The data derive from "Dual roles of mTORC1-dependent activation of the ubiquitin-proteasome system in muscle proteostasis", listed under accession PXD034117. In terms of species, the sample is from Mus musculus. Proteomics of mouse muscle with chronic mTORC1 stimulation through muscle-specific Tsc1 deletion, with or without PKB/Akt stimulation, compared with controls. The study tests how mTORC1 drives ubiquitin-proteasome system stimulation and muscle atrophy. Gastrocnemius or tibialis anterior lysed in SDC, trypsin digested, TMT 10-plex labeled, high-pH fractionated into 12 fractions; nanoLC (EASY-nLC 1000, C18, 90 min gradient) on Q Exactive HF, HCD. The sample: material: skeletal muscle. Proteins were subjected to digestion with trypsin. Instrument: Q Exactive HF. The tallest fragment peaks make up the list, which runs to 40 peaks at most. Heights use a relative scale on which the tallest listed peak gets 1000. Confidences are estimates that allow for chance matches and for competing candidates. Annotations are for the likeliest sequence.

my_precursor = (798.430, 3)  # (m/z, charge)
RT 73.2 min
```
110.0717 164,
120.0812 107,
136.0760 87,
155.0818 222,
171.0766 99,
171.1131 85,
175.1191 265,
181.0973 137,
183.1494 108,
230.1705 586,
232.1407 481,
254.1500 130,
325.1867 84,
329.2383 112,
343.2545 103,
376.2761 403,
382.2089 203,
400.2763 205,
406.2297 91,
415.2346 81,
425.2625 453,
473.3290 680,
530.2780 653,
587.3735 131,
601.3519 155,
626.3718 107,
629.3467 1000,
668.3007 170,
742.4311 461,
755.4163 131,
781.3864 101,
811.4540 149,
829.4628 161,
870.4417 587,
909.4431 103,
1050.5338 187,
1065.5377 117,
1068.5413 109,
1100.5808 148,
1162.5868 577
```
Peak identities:
175.1191: y_1 +R
232.1407: y_2 +G
668.3007: y_6
781.3864: y_7 +I
909.4431: y_8 +Q
1065.5377: y_10 +GV
1162.5868: y_11 +P
530.2780: b_3 +(tmt)-DGQ
629.3467: b_4 +V
742.4311: b_5 +I
829.4628: b_6 +S
811.4540: b_6-H2O
1100.5808: b_9-H2O
601.3519: a_4
155.0818: internal-PG
254.1500: internal-PGV
382.2089: internal-PGVQ
120.0812: immonium F
230.1705: cleaved tag
Match: (tmt)-DGQVISTSTLPGVQISFSDGR - probable
Modifications: a TMT 6/10/11-plex tag on the N-terminus; Intensity explained: 58%; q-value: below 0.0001; Precursor neutral mass: 2392.268 Da; Residues the ladder does not order: D1-Q3, T7-L10, G12-V13, S16-D19